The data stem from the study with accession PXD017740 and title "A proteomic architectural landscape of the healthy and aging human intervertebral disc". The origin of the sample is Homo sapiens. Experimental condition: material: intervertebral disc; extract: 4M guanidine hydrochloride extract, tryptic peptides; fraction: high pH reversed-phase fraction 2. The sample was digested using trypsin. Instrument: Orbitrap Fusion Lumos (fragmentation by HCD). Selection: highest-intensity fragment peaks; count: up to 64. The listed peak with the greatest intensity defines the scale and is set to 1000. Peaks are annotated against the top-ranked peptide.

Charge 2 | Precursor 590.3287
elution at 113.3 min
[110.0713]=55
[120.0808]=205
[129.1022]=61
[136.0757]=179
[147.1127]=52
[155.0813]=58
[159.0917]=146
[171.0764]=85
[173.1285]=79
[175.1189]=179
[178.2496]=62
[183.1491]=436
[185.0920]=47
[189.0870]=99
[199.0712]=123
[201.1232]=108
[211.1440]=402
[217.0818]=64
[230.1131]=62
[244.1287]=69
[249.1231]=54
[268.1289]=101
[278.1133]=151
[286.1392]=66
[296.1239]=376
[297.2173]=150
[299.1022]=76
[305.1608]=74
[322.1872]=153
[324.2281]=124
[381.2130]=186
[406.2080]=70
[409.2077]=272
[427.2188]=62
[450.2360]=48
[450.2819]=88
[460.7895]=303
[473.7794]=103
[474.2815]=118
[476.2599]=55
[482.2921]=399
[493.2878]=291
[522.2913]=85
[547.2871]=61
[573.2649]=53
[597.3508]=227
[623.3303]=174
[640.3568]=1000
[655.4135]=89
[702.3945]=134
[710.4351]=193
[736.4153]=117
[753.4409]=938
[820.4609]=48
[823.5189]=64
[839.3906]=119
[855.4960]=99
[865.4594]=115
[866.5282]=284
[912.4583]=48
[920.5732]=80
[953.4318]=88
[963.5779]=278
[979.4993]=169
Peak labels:
640.36	y4
753.44	y5
183.15	int PL-CO
211.14	int PL
482.29	y7 2+
296.12	b3-H2O
493.29	y3
866.53	y6
963.58	y7
409.21	b4-H2O
120.08	immonium F
175.12	y1
623.33	y4-NH3
322.19	y2
324.23	int PLL
199.07	b2-H2O
474.28	y7-NH3 2+ M+1
736.42	y5-NH3
473.78	y7-NH3 2+
189.09	a2
522.29	b5-H2O
305.16	y2-NH3
286.14	a3
217.08	b2
427.22	b4
476.26	y3-NH3
185.09	int SP
Assignment: ESPLLFK[Carbamyl]FR
Probability: 90%
Competing matches: n/a
Molecular formula: C56H86N14O14
Error: -1.6 ppm
Matched intensity: 63%
Protein match: Moesin (MSN, P26038)
Residues: 73-81
Precursor neutral mass: 1178.643 Da